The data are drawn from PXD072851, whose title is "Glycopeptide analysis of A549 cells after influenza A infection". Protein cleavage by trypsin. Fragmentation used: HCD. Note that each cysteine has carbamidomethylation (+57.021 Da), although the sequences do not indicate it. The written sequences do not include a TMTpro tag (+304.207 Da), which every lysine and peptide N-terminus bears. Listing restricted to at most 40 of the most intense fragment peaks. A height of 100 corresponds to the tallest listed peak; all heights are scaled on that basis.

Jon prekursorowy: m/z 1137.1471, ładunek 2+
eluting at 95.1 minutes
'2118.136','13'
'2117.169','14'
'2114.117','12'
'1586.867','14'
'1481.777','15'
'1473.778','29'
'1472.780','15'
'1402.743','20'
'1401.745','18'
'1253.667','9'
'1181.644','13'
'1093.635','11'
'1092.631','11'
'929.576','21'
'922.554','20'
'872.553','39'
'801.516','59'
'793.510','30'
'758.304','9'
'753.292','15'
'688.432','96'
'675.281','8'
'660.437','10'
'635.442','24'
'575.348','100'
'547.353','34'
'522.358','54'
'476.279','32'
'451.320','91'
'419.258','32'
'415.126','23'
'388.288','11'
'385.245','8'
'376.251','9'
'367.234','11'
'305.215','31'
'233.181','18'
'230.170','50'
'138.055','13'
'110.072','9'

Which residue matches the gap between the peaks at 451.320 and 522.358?
The gap is 71.038, which matches alanine (A), residue mass 71.037.

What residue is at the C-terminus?
Lysine, symbol K.

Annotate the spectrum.
mz,ion
305.215,cleaved tag
419.258,b1
451.320,y1
476.279,b2
522.358,y2
547.353,a3
575.348,b3
635.442,y3
660.437,a4
688.432,b4
793.510,y5
801.516,b5
872.553,b6
922.554,y6
929.576,b7
1092.631,b8
1093.635,b8 isotope
1181.644,y8
1401.745,y10
1402.743,y10 isotope
1472.780,y11

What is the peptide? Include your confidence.
NGVIIAGYCVEGTLAK
Probability correct: 0.99

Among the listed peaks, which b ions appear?
b1, b2, b3, b4, b5, b6, b7 and b8.